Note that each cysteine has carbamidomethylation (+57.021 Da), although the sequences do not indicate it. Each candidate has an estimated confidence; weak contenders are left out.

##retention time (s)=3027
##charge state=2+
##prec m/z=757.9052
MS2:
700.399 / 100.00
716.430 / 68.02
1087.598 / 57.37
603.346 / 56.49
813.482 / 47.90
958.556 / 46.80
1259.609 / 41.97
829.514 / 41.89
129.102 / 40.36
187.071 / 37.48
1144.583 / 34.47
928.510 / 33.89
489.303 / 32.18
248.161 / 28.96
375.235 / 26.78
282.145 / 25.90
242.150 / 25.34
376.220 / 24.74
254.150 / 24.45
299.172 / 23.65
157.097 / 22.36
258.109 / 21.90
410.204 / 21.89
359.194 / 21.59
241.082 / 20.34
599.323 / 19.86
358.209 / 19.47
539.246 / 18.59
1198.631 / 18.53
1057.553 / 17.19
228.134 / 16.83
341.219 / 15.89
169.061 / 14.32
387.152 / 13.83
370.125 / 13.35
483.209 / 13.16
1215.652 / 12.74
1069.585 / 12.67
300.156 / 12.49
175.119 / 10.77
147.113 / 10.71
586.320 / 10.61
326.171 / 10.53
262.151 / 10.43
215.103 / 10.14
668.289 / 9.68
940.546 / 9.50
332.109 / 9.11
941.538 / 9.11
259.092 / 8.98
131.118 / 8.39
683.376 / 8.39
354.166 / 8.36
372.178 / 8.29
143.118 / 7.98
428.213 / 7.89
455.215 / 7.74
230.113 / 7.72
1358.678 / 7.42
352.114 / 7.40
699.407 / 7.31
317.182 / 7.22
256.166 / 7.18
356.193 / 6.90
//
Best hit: EGLQEEILNLQTK, firm
Mods: none
Chemical formula: C65H111N17O24
Mass error: -1.9 ppm
Intensity explained: 64%
Bond coverage: 11 of 12
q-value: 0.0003
Observed mass: 1513.796 Da
Annotation:
  129.102 y(1)-H2O
  147.113 y(1)
  169.061 b(2)-H2O
  187.071 b(2)
  228.134 int(LN)
  230.113 int(QT)
  241.082 int(EE-H2O)
  242.150 int(LQ)
  248.161 y(2)
  258.109 int(QE)
  259.092 int(EE)
  282.145 b(3)-H2O
  299.172 int(GLQ)
  300.156 b(3)
  341.219 int(ILN)
  354.166 int(EEI-H2O)
  356.193 int(NLQ)
  358.209 y(3)-H2O
  359.194 y(3)-NH3
  372.178 int(EEI)
  376.220 y(3)
  387.152 int(QEE)
  410.204 b(4)-H2O
  428.213 b(4)
  489.303 y(4)
  539.246 b(5)-H2O
  586.320 y(5)-NH3
  599.323 y(10)-H2O(2+)
  603.346 y(5)
  668.289 b(6)-H2O
  699.407 y(6)-NH3
  716.430 y(6)
  829.514 y(7)
  940.546 y(8)-H2O
  941.538 y(8)-NH3
  958.556 y(8)
  1069.585 y(9)-H2O
  1087.598 y(9)
  1198.631 y(10)-NH3
  1215.652 y(10)

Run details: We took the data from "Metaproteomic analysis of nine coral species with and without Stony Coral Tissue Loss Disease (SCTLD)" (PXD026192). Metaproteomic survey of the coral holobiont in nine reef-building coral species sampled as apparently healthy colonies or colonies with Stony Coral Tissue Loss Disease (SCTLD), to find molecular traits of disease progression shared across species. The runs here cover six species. Recorded for this sample: organism: Dichocoenia stokesii; material: coral nubbin (tissue with skeleton). Proteins were cut into peptides with trypsin. Data acquired on Orbitrap Fusion Lumos.